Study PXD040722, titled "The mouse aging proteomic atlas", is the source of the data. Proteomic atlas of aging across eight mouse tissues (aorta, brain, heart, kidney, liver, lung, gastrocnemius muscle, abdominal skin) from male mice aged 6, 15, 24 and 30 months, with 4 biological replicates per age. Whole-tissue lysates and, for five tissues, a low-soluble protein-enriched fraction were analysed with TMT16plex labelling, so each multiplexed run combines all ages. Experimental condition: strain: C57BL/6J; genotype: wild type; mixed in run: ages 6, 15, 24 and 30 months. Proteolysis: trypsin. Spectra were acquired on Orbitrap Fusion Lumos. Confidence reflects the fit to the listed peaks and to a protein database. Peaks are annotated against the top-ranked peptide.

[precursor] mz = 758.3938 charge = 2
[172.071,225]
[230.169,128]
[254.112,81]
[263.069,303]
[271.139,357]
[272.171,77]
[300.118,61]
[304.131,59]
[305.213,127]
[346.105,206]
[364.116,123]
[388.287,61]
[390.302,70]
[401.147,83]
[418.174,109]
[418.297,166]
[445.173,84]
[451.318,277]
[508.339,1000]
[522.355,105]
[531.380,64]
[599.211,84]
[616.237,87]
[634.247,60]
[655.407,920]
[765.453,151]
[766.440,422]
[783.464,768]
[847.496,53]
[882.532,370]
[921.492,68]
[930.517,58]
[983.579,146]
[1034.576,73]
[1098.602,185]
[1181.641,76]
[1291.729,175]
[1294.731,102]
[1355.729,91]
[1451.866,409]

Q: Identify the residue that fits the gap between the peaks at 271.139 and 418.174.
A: The residue mass of methionine (M) with oxidation is 147.035, which matches the gap of 147.035.

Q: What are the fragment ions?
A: 508.339: y2, 655.407: y3, 783.464: y4, 766.440: y4-NH3, 882.532: y5, 271.139: b3, 263.069: int M[+15.9949]D, 451.318: y1, 172.071: b2, 346.105: int M[+15.9949]DT-H2O, 1098.602: y7, 765.453: y4-H2O, 983.579: y6, 305.213: intact tag, 364.116: int M[+15.9949]DT, 418.174: b4, 616.237: b6-H2O, 401.147: b4-NH3, 254.112: b3-NH3, 1181.641: y8-CH4SO, 634.247: b6, 304.131: int GVM[+15.9949]

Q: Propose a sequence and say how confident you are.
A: NGVM[+15.9949]DTVQFGK[+304.2071] [almost certain, 99%]